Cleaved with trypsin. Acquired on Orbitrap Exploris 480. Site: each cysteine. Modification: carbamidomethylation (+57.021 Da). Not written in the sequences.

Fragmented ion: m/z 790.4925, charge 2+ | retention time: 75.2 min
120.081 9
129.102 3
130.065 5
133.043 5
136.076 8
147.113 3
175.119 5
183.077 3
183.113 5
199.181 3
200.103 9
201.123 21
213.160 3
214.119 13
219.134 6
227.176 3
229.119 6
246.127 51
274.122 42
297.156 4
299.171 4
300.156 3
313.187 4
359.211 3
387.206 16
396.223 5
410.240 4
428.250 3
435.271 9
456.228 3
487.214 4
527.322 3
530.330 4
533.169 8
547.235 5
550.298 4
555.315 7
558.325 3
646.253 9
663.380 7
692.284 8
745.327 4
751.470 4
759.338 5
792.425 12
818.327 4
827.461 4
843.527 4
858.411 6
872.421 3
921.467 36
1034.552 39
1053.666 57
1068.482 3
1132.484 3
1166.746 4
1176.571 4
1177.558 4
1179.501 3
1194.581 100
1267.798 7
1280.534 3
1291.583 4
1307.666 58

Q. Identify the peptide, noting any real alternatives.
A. {"VNVTLPISLINIGVK": "near certain"}

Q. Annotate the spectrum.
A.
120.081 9 n/a
129.102 3 y(1)-H2O
130.065 5 n/a
133.043 5 n/a
136.076 8 n/a
147.113 3 y(1)
175.119 5 n/a
183.077 3 n/a
183.113 5 n/a
199.181 3 n/a
200.103 9 n/a
201.123 21 n/a
213.160 3 n/a
214.119 13 b(2)
219.134 6 n/a
227.176 3 n/a
229.119 6 n/a
246.127 51 n/a
274.122 42 n/a
297.156 4 n/a
299.171 4 n/a
300.156 3 n/a
313.187 4 b(3)
359.211 3 n/a
387.206 16 n/a
396.223 5 b(4)-H2O
410.240 4 n/a
428.250 3 n/a
435.271 9 n/a
456.228 3 n/a
487.214 4 n/a
527.322 3 b(5)
530.330 4 y(5)
533.169 8 n/a
547.235 5 n/a
550.298 4 n/a
555.315 7 n/a
558.325 3 n/a
646.253 9 n/a
663.380 7 n/a
692.284 8 n/a
745.327 4 n/a
751.470 4 n/a
759.338 5 n/a
792.425 12 n/a
818.327 4 n/a
827.461 4 n/a
843.527 4 y(8)
858.411 6 n/a
872.421 3 n/a
921.467 36 n/a
1034.552 39 n/a
1053.666 57 y(10)
1068.482 3 n/a
1132.484 3 n/a
1166.746 4 y(11)
1176.571 4 n/a
1177.558 4 n/a
1179.501 3 n/a
1194.581 100 n/a
1267.798 7 y(12)
1280.534 3 n/a
1291.583 4 n/a
1307.666 58 n/a